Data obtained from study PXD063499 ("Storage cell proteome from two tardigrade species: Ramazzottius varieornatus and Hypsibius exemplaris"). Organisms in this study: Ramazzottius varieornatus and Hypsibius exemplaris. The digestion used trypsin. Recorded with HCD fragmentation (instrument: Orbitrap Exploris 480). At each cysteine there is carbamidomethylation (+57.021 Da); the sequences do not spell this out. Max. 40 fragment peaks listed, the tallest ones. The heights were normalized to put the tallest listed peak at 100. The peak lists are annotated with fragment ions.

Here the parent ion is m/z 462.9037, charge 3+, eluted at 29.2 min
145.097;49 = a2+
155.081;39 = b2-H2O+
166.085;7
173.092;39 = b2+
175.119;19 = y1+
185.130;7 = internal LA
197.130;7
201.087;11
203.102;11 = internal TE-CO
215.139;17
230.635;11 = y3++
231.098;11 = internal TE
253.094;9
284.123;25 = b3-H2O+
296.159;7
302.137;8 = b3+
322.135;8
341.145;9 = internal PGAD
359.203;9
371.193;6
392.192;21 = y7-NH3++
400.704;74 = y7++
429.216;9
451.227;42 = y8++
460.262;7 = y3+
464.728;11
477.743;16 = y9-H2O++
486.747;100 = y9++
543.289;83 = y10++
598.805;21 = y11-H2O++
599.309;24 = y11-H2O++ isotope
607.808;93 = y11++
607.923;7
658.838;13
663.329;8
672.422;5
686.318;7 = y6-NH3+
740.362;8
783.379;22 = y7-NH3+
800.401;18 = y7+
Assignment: ATELATPGADRER - 99%
Modified residues: none
Theoretical neutral mass: 1385.6899 Da
Matched intensity: 84%
Taxon: Ramazzottius varieornatus
Neutral mass: 1385.689 Da